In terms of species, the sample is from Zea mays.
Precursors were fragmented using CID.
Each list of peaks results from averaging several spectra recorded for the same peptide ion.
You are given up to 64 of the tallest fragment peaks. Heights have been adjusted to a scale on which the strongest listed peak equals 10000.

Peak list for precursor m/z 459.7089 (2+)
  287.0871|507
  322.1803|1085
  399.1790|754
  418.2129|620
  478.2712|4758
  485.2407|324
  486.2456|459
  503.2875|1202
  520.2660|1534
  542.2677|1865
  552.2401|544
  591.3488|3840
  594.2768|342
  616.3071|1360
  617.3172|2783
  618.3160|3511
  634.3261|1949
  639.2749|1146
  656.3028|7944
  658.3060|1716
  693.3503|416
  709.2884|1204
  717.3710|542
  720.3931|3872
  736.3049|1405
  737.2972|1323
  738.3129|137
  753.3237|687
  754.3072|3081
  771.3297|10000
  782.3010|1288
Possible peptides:
1) FDNGYFR - very high
Formula: C43H55N11O12
Calculated monoisotopic mass: 917.4032 Da
Matched intensity: 42%
Cleavages seen: 5 of 6
Peak identities: 771.3297 [y6]; 656.3028 [y5]; 754.3072 [y6-NH3]; 542.2677 [y4]; 639.2749 [y5-NH3]; 322.1803 [y2]; 753.3237 [y6-H2O]; 485.2407 [y3]